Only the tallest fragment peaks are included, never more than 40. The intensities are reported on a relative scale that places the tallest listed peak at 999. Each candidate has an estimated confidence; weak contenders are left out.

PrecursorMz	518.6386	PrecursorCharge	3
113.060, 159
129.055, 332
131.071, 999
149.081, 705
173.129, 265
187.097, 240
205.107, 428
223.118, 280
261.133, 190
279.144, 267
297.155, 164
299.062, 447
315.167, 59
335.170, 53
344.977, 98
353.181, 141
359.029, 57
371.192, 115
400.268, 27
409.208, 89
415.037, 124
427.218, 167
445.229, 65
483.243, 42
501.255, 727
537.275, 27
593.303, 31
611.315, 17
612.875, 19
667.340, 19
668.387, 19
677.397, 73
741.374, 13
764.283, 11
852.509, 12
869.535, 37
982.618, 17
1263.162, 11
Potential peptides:
1) TVEELINNLKKPR (very likely)
Elemental formula: C68H120N20O21
Precursor error: +0.2 ppm
Bonds covered: 5 of 12
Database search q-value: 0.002
Species: Plasmodium falciparum
Stretches of unproven order: T1-V2, E4-L5, N7-K10, K11-R13
Annotated peaks: 173.129 is a2, 400.268 is y3, 612.875 is y10 2+, 668.387 is y11-H2O 2+, 677.397 is y11 2+, 852.509 is y7-NH3, 869.535 is y7, 982.618 is y8

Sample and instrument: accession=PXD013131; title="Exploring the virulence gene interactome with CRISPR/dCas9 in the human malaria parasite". The biological material was derived from Plasmodium falciparum 3D7. Digestion of the proteins employed trypsin. MS/MS on Q Exactive HF-X, fragmentation by HCD.